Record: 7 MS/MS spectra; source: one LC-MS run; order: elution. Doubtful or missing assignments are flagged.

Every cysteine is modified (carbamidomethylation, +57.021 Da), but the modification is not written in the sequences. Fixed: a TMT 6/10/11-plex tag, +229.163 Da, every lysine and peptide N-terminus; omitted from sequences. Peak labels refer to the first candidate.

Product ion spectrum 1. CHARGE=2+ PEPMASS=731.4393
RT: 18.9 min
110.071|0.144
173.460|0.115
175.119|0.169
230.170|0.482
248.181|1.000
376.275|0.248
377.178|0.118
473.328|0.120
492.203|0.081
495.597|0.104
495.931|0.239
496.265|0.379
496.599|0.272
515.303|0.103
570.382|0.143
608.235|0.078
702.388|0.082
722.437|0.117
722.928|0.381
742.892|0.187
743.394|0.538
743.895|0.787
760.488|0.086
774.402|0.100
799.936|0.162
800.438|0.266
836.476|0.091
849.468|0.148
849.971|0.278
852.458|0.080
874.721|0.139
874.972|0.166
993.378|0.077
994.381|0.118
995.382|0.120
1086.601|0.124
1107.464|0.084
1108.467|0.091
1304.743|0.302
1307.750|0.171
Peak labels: 376.275 y1 | 760.488 y4 | 702.388 b4 | 1086.601 b7 | 722.437 prec-18^2 | 722.928 prec-17^2 | 230.170 tag ion
Rank 1: TIEELRDK (0.90)
Measured neutral mass: 1460.864 Da
Residues whose order the peaks leave open: T1-E4, L5-D7

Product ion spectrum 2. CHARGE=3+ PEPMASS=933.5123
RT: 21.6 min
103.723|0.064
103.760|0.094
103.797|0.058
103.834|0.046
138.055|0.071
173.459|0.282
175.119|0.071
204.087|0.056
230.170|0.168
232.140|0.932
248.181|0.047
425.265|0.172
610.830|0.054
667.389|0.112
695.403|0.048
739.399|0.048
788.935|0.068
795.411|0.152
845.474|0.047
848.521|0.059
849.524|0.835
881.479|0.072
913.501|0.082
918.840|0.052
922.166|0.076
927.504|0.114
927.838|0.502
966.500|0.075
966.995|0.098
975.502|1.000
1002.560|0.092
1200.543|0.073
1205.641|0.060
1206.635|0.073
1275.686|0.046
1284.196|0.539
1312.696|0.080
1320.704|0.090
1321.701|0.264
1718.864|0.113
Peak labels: 175.119 y1 | 232.140 y2 | 795.411 y7 | 975.502 y18^2 | 849.524 b3 | 425.265 b3^2 | 610.830 b6^2 | 739.399 b9^2 | 788.935 b10^2 | 845.474 b11^2 | 1002.560 b14^2 | 1284.196 b19^2 | 1312.696 b20^2 | 1205.641 y11-17 | 966.500 y18-18^2 | 966.995 y18-17^2 | 1275.686 b19-17^2 | 927.504 prec-18^3 | 927.838 prec-17^3 | 230.170 tag ion | 1206.635 y11-17 isotope
Rank 1: FKDPNCVGTVLASRPHTLDGR (0.90)
Protein match: DAZ-associated protein 1 (DAZAP1, Q96EP5)
Residues: 58-78
Measured neutral mass: 2797.515 Da
Residues whose order the peaks leave open: F1-D3, P4-C6, V7-T9, A12-R14, P15-D19

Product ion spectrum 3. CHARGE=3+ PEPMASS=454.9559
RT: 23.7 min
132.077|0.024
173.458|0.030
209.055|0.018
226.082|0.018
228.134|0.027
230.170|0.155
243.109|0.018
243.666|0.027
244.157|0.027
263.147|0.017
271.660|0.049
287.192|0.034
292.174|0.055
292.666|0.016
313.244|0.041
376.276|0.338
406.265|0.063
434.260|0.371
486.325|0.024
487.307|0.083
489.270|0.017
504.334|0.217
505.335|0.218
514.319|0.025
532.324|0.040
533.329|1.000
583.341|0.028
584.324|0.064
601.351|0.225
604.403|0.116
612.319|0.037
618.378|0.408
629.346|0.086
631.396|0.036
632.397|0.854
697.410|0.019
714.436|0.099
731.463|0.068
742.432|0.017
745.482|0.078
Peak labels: 376.276 y1 | 504.334 y2 | 618.378 y3 | 731.463 y4 | 287.192 b1 | 434.260 b2 | 533.329 b3 | 632.397 b4 | 745.482 b5 | 486.325 y2-18 | 487.307 y2-17 | 244.157 y2-17^2 | 601.351 y3-17 | 714.436 y4-17 | 406.265 a2 | 505.335 a3 | 604.403 a4 | 228.134 internal IN | 243.109 internal NQ | 230.170 tag ion
Rank 1: GFVVINQK (0.99)
Measured neutral mass: 1361.846 Da
Residues whose order the peaks leave open: none

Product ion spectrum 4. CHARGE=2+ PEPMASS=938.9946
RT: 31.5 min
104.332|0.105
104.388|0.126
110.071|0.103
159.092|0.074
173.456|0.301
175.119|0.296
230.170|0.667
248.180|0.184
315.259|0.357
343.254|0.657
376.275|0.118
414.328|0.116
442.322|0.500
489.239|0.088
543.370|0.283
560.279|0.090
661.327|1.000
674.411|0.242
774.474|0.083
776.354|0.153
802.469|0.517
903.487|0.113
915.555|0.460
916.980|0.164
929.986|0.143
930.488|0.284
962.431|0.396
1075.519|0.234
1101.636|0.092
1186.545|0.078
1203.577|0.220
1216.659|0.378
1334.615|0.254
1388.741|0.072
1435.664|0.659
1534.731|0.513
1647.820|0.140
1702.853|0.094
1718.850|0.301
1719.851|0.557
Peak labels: 175.119 y1 | 489.239 y4 | 560.279 y5 | 661.327 y6 | 776.354 y7 | 962.431 y8 | 1075.519 y9 | 1203.577 y10 | 1334.615 y11 | 1435.664 y12 | 1534.731 y13 | 343.254 b1 | 442.322 b2 | 543.370 b3 | 674.411 b4 | 802.469 b5 | 915.555 b6 | 1101.636 b7 | 1216.659 b8 | 1388.741 b10 | 1702.853 b13 | 1186.545 y10-17 | 315.259 a1 | 414.328 a2 | 774.474 a5 | 929.986 prec-18^2 | 930.488 prec-17^2 | 159.092 imm(W) | 230.170 tag ion
Rank 1: LVTMQIWDTAGQER (0.99)
Protein match: Ras-related protein Rab-7a (RAB7A, P51149)
Residues: 56-69
Measured neutral mass: 1875.975 Da
Residues whose order the peaks leave open: G11-E13

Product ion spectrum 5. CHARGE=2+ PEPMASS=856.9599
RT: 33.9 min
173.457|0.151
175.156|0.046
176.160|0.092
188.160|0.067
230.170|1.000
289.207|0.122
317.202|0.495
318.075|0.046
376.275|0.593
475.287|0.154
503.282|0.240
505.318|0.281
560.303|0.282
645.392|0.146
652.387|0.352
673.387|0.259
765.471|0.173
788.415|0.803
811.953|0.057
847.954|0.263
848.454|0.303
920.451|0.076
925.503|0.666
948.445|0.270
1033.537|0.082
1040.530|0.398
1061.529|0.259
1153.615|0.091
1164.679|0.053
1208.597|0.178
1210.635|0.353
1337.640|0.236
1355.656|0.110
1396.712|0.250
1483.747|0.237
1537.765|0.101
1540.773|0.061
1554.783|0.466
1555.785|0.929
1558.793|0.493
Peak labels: 376.275 y1 | 505.318 y2 | 652.387 y3 | 765.471 y4 | 925.503 y5 | 1040.530 y6 | 1153.615 y7 | 1210.635 y8 | 1396.712 y9 | 317.202 b1 | 503.282 b2 | 560.303 b3 | 673.387 b4 | 788.415 b5 | 948.445 b6 | 1061.529 b7 | 1208.597 b8 | 1337.640 b9 | 289.207 a1 | 475.287 a2 | 645.392 a4 | 920.451 a6 | 1033.537 a7 | 847.954 prec-18^2 | 230.170 tag ion | 848.454 prec-18^2 isotope
Rank 1: SWGIDCLFEK (0.99)
Protein match: Thiopurine S-methyltransferase (TPMT, P51580)
Residues: 229-238
Measured neutral mass: 1711.905 Da
Residues whose order the peaks leave open: none

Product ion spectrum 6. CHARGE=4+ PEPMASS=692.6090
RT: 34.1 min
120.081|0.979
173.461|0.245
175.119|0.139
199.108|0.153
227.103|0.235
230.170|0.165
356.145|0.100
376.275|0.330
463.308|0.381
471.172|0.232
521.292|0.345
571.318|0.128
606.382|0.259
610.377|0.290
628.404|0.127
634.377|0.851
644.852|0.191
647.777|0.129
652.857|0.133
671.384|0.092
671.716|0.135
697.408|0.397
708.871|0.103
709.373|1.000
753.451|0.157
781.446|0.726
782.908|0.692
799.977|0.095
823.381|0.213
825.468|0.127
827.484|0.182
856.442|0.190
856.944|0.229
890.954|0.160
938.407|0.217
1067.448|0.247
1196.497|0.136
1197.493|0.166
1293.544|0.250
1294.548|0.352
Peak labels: 376.275 y1 | 827.484 b6 | 606.382 y3-64 | 120.081 imm(F) | 230.170 tag ion
Rank 1: VVAVNDPFIDPEYM[Oxidation]VYM[Oxidation]FK (0.60)
Measured neutral mass: 2766.407 Da

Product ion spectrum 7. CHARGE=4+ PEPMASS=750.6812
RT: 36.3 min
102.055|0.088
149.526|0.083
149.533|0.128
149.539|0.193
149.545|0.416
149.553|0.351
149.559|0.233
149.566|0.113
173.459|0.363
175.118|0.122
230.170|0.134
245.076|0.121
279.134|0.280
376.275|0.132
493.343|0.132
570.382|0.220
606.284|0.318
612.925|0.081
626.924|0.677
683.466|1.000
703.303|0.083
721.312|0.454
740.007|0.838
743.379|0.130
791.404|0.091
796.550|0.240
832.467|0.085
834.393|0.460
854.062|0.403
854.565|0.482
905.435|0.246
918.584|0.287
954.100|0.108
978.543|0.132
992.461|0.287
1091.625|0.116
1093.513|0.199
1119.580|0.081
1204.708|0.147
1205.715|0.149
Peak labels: 175.118 y1 | 606.284 y5 | 721.312 y6 | 834.393 y7 | 905.435 y8 | 992.461 y9 | 1093.513 y10 | 493.343 b5^2 | 570.382 b7^2 | 626.924 b8^2 | 683.466 b9^2 | 740.007 b10^2 | 796.550 b11^2 | 854.062 b12^2 | 918.584 b13^2 | 954.100 b14^2 | 703.303 y6-18 | 245.076 internal DE | 102.055 imm(E) | 230.170 tag ion | 854.565 b12^2 isotope
Rank 1: TILKAPGIILLDEATSALDTSNER (0.99)
Protein match: ATP-binding cassette sub-family B member 6 (ABCB6, Q9NP58)
Residues: 740-763
Measured neutral mass: 2998.696 Da
Residues whose order the peaks leave open: T1-A5, P6-G7, T20-E23

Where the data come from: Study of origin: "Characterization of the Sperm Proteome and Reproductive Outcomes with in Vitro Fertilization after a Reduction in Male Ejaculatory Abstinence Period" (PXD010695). The sample comes from Homo sapiens. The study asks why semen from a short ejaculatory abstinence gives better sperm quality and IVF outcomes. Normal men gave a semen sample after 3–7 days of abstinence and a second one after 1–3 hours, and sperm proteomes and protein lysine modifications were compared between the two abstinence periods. Protein digestion was performed with trypsin. Mass spectrometer: Orbitrap Fusion. Fragmentation method: HCD.